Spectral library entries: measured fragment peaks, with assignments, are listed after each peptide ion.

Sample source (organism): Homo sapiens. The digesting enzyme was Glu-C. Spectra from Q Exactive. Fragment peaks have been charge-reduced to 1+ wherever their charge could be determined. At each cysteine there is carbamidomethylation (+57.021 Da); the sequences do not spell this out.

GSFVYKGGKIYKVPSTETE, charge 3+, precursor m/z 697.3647
- 2024.977 <25.7>
- 1959.960 <11.3>
- 1876.906 <16.9>
- 1841.983 <32.8> [b17]
- 1823.968 <10.4> [b17-H2O]
- 1780.952 <9.5> [y16-H2O]
- 1712.935 <11.3> [b16]
- 1656.809 <9.9>
- 1451.786 <13.7>
- 1427.806 <52.1> [b13]
- 1409.796 <13.2> [b13-H2O]
- 1395.687 <21.6>
- 1393.793 <44.7>
- 1366.795 <12.5>
- 1328.734 <12.3> [b12]
- 1160.631 <13.5>
- 1053.507 <12.5> [y9]
- 1039.499 <25.7>
- 1037.606 <16.5>
- 924.495 <17.0> [b9]
- 746.458 <16.1>
- 708.372 <13.0>
- 679.295 <10.2>
- 663.283 <31.0> [y6]
- 645.271 <16.7> [y6-H2O]
- 564.266 <9.7>
- 554.260 <12.1> [b5]
- 534.303 <11.9>
- 532.240 <18.5>
- 526.267 <12.7> [a5]
- 525.219 <15.2>
- 507.209 <14.3>
- 479.177 <46.2>
- 451.181 <10.7>
- 421.208 <19.1>
- 415.182 <19.2> [int PSTE]
- 403.199 <17.5>
- 391.197 <30.3> [b4]
- 378.150 <30.3> [y3]
- 363.203 <19.6> [a4]
- 350.134 <23.8>
- 320.160 <25.2>
- 316.114 <15.0>
- 292.166 <31.5> [int YK]
- 292.129 <49.1> [b3]
- 279.098 <15.5>
- 277.103 <13.4>
- 274.118 <68.4> [b3-H2O]
- 268.129 <16.1>
- 259.093 <27.1>
- 249.123 <12.7>
- 249.108 <100.0> [y2]
- 247.144 <13.2> [int FV]
- 231.098 <70.9> [y2-H2O]
- 219.149 <13.0> [int FV-CO]
- 213.087 <13.7>
- 209.551 <10.2>
- 203.103 <14.5>
- 201.087 <13.0>
- 199.181 <23.8>
- 185.092 <14.8> [int PS]
- 173.092 <19.9>
- 158.964 <9.6>
- 148.060 <98.0> [y1]
Conf.: 0.99

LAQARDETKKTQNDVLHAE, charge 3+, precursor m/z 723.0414
- 2167.107 <100.0> [p]
- 2149.089 <18.9>
- 2038.061 <3.3>
- 2020.053 <16.1> [b18]
- 1992.056 <3.9> [a18]
- 1949.019 <35.9> [b17]
- 1930.997 <3.2> [b17-H2O]
- 1921.020 <15.5> [a17]
- 1905.006 <3.3>
- 1811.959 <68.4> [b16]
- 1793.941 <14.2> [b16-H2O]
- 1783.965 <6.5> [a16]
- 1766.935 <3.5>
- 1698.875 <20.2> [b15]
- 1680.853 <6.3> [b15-H2O]
- 1670.878 <5.2> [a15]
- 1599.806 <15.1> [b14]
- 1582.787 <3.2> [b14-NH3]
- 1426.620 <4.7>
- 1380.632 <5.0>
- 1297.578 <2.2>
- 1285.714 <2.2>
- 1279.563 <5.2>
- 1242.678 <4.1> [b11]
- 1154.578 <5.6> [y10]
- 1141.631 <14.7> [b10]
- 1139.530 <15.8>
- 1123.621 <3.4> [b10-H2O]
- 1121.515 <8.4>
- 1075.533 <7.7>
- 1057.522 <4.7>
- 1026.485 <9.4> [y9]
- 1013.536 <16.2> [b9]
- 1010.489 <3.0>
- 992.482 <3.6>
- 902.465 <2.9>
- 885.442 <6.2> [b8]
- 879.397 <2.3>
- 863.452 <2.2>
- 799.434 <2.3>
- 797.379 <3.5> [y7]
- 784.394 <8.2> [b7]
- 748.427 <2.1>
- 655.352 <5.0> [b6]
- 625.414 <3.6>
- 608.330 <2.8>
- 599.818 <2.7>
- 599.324 <4.1>
- 568.310 <2.1> [y5]
- 469.241 <2.8> [y4]
- 389.240 <2.2>
- 356.156 <15.7> [y3]
- 306.108 <5.8>
- 288.097 <4.6>
- 271.071 <3.5>
- 262.118 <6.7>
- 261.144 <4.5>
- 251.150 <2.2> [int LH]
- 219.097 <5.9> [y2]
- 219.077 <2.2>
- 209.103 <4.8> [int HA]
- 185.128 <2.7> [b2]
- 158.060 <3.4>
- 157.133 <2.3> [a2]
Conf.: 0.99

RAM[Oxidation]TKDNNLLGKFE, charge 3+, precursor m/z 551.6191
- 1652.839 <27.7> [p]
- 1588.841 <20.3>
- 1575.789 <14.1>
- 1571.824 <5.4>
- 1511.792 <7.0>
- 1505.786 <9.3> [b13]
- 1487.771 <9.8> [b13-H2O]
- 1358.721 <9.7> [b12]
- 1349.698 <11.8>
- 1331.685 <5.3>
- 1285.694 <5.6>
- 1220.655 <10.6>
- 1173.600 <5.3> [b10]
- 1156.570 <6.3> [b10-NH3]
- 1145.610 <10.4> [a10]
- 1128.583 <6.8>
- 1121.588 <20.9>
- 1060.521 <9.5> [b9]
- 1057.587 <10.1>
- 1043.493 <15.0> [b9-NH3]
- 1032.524 <26.2> [a9]
- 1026.468 <8.2>
- 1015.499 <9.9>
- 979.500 <7.6>
- 968.528 <13.3>
- 947.434 <5.8> [b8]
- 930.409 <10.6> [b8-NH3]
- 833.391 <11.0> [b7]
- 719.350 <13.7> [b6]
- 696.371 <5.7>
- 652.332 <7.0>
- 627.314 <16.8>
- 599.318 <8.0>
- 593.330 <21.6> [y5]
- 554.297 <18.3>
- 554.259 <5.2>
- 493.254 <8.8>
- 480.244 <25.0> [y4]
- 476.224 <7.5> [b4]
- 464.249 <8.7>
- 446.275 <11.7> [int LGKF]
- 423.223 <7.6> [y3]
- 391.196 <8.4>
- 356.144 <10.3>
- 299.207 <8.3> [int LGK]
- 295.128 <30.5> [y2]
- 276.155 <10.5>
- 259.092 <5.9>
- 235.107 <5.7>
- 230.150 <11.2>
- 227.102 <17.8>
- 212.139 <6.8>
- 208.788 <6.9>
- 207.113 <10.1>
- 201.123 <7.1>
- 199.108 <14.6>
- 186.124 <29.8>
- 183.113 <7.3>
- 169.097 <6.1>
- 148.060 <21.2> [y1]
- 136.076 <51.1>
- 130.050 <6.7> [y1-H2O]
- 129.102 <100.0>
- 120.081 <57.9> [immonium F]
Conf.: 0.99

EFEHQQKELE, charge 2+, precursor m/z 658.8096
- 1315.598 <57.6>
- 1298.600 <30.9>
- 1187.567 <7.1> [y9]
- 1169.558 <20.7> [b9]
- 1151.547 <31.0> [b9-H2O]
- 1147.444 <14.3>
- 1141.564 <13.4> [a9]
- 1134.523 <9.9>
- 1123.554 <19.7>
- 1056.477 <40.1> [b8]
- 1040.508 <11.2> [y8]
- 1038.464 <100.0> [b8-H2O]
- 1023.491 <6.5>
- 1020.451 <66.4>
- 1010.472 <12.6>
- 1003.428 <6.6>
- 927.433 <15.8> [b7]
- 911.460 <36.4> [y7]
- 909.423 <6.0> [b7-H2O]
- 816.366 <7.0>
- 799.339 <21.5> [b6]
- 798.354 <9.1>
- 781.326 <27.5> [b6-H2O]
- 762.354 <10.0>
- 757.376 <6.2> [y6-NH3]
- 753.351 <6.8>
- 671.279 <15.9> [b5]
- 670.299 <7.3>
- 653.268 <21.9> [b5-H2O]
- 646.345 <8.7> [y5]
- 641.279 <11.4>
- 633.311 <7.0>
- 543.222 <10.8> [b4]
- 542.236 <6.4> [int FEHQ]
- 535.246 <6.5>
- 525.209 <21.3> [b4-H2O]
- 518.283 <12.9> [y4]
- 514.743 <6.6>
- 497.218 <10.4>
- 491.172 <9.8>
- 446.701 <6.9>
- 382.706 <6.9>
- 371.229 <6.2> [int KEL]
- 326.164 <5.9>
- 277.118 <14.9> [b2]
- 267.110 <9.9> [int EH]
- 266.125 <8.6> [int HQ]
- 261.145 <49.8> [y2]
- 259.108 <16.9> [b2-H2O]
- 249.123 <41.5> [a2]
- 243.134 <12.7> [y2-H2O]
- 240.134 <13.7>
- 231.113 <19.8>
- 225.124 <7.1>
- 215.139 <16.3>
- 197.129 <9.8>
- 195.113 <14.9>
- 148.061 <57.4> [y1]
- 133.061 <7.4>
- 130.050 <9.7> [y1-H2O]
- 129.102 <75.4>
- 120.081 <15.1> [immonium F]
- 110.072 <46.0> [immonium H]
- 102.055 <34.5> [a1]
Conf.: 0.99